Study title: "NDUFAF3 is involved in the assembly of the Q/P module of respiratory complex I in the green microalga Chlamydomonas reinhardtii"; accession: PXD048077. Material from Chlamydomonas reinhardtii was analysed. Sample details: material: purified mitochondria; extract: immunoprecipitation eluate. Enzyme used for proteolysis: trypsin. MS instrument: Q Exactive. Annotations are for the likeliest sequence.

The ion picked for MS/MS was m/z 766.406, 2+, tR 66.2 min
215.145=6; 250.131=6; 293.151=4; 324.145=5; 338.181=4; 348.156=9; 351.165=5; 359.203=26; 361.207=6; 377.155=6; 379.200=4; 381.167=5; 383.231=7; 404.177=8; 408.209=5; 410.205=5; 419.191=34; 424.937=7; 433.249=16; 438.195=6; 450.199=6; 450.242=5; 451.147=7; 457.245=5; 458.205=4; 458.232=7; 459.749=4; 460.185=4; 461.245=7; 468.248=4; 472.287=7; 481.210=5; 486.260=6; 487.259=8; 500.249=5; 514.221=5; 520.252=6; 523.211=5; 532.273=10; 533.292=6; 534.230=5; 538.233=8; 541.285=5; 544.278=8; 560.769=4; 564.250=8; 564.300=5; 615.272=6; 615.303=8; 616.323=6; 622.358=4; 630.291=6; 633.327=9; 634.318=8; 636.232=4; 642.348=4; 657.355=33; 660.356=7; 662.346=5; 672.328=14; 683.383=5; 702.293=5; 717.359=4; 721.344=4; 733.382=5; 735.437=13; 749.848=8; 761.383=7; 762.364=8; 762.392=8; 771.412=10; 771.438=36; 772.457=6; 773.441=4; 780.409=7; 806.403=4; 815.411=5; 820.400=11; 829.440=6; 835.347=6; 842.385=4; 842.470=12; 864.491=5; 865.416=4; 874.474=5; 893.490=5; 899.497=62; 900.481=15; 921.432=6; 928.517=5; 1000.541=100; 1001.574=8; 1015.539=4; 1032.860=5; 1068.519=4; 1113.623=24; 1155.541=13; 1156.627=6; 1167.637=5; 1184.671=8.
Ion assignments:
| m/z | ion |
|---|---|
| 359.203 | y3 |
| 472.287 | y4 |
| 771.438 | y7 |
| 842.470 | y8 |
| 899.497 | y9 |
| 450.242 | y9²⁺ |
| 1000.541 | y10 |
| 1113.623 | y11 |
| 1184.671 | y12 |
| 657.355 | y13²⁺ |
| 348.156 | b3 |
| 419.191 | b4 |
| 532.273 | b5 |
| 633.327 | b6 |
| 761.383 | b8 |
| 874.474 | b9 |
| 1167.637 | y12-NH3 |
| 615.303 | b6-H2O |
| 672.328 | b7-H2O |
| 733.382 | a8 |
Proposed peptides:
* AFEALTGALDALPSR	firm
PTMs: none | Chemical formula: C68H110N18O22 | Share of listed intensity explained: 46% | Bond coverage: 10 of 14 | Measured neutral mass: 1530.797 Da | Residues the ladder does not order: A1-F2, D10-A11, P13-R15